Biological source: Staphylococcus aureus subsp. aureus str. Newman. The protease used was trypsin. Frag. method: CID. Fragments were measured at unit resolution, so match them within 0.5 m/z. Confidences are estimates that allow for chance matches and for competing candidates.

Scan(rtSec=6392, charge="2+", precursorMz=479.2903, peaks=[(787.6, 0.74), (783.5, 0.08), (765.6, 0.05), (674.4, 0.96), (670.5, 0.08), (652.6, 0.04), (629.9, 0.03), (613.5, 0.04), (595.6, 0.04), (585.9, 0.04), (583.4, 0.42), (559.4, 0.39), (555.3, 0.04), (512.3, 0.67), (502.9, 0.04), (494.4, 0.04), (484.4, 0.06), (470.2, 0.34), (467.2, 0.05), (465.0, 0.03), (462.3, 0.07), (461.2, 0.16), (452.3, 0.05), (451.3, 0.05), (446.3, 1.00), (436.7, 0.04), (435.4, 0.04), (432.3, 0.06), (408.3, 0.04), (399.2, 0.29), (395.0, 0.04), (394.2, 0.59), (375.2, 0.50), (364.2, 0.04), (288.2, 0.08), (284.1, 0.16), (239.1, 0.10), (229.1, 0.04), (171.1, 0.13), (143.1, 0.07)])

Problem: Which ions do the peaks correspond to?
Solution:
a2: 143.1
b2: 171.1
b3: 284.1
y2: 288.2
y3: 375.2
y7^2: 394.2
b4: 399.2
y4: 446.3
p-H2O^2: 470.2
a5: 484.4
b5-H2O: 494.4
b5: 512.3
a6: 555.3
y5: 559.4
b6: 583.4
b7: 670.5
y6: 674.4
b8: 783.5
y7: 787.6

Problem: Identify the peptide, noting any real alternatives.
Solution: {"GLLDIASIR": "99%"}

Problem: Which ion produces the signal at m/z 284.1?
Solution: m/z 284.1 is due to b3, that is, the first 3 residues (GLL), charge 1+.

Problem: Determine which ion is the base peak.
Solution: mz=446.3; ion=y4; description=the last 4 residues (ASIR), charge 1+

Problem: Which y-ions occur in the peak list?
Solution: y2, y3, y4, y5, y6 and y7.